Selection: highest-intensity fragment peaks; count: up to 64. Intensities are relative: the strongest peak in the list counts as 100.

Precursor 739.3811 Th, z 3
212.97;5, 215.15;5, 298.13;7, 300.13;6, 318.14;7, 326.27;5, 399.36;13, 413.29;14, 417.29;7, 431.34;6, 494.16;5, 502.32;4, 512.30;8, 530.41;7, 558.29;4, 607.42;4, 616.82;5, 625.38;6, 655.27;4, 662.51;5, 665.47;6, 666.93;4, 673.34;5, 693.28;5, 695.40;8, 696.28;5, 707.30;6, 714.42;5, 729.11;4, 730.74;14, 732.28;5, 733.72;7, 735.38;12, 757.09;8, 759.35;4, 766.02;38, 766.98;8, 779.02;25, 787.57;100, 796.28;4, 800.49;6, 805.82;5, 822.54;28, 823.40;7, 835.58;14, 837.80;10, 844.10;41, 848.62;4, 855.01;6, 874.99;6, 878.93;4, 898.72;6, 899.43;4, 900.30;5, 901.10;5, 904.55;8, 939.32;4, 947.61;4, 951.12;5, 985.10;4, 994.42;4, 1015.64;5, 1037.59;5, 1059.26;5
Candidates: {"VSETIIPSQAGWNK[+43.0058]GDSQKK": "20%", "VSETIIPSQAGWNKGDSQK[+43.0058]K": "15%"}
Same sequence; the site is what is uncertain.
Observed mass: 2215.121 Da
Annotated peaks under the best match: {"y8": 947.61, "y12²⁺": 695.40, "y14²⁺": 787.57, "y15²⁺": 844.10, "y17²⁺": 951.12, "y18²⁺": 1015.64, "y19²⁺": 1059.26, "b5": 530.41, "b3-H2O": 298.13, "b4-H2O": 399.36, "b5-H2O": 512.30, "b6-H2O": 625.38}

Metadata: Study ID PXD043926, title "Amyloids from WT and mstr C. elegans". Sampled organism(s): Caenorhabditis elegans. Recorded for this sample: strain: N2; genotype: wild type; material: whole worms; time: young adult; extract: amyloid enrichment (water-recovered, NaCl-precipitated insoluble fraction). Digestion: trypsin. Spectra were acquired by HCD fragmentation; the instrument was Orbitrap Fusion Lumos. Fragment tolerance: 0.5 m/z.